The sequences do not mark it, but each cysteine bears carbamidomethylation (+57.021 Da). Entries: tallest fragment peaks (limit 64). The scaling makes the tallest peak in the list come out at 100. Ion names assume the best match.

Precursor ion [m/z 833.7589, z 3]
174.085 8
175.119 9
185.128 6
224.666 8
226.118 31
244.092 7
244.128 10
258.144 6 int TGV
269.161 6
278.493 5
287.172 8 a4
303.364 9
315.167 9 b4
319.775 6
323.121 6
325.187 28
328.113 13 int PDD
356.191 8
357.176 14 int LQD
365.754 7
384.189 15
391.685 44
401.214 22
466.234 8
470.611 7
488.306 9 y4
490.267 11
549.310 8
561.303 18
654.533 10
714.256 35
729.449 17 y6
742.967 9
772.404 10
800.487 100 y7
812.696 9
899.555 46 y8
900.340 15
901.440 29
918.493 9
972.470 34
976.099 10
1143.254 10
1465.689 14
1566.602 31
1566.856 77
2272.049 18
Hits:
1. GTGVVTSVPSDSPDDWVALQDLIK, probability 0.60

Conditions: Taxon: Schistosoma mansoni. Recorded for this sample: material: esophageal fragment of adult worm; time: adult, 45 days after mouse infection. Cleavage enzyme: trypsin. Which instrument? Q Exactive HF.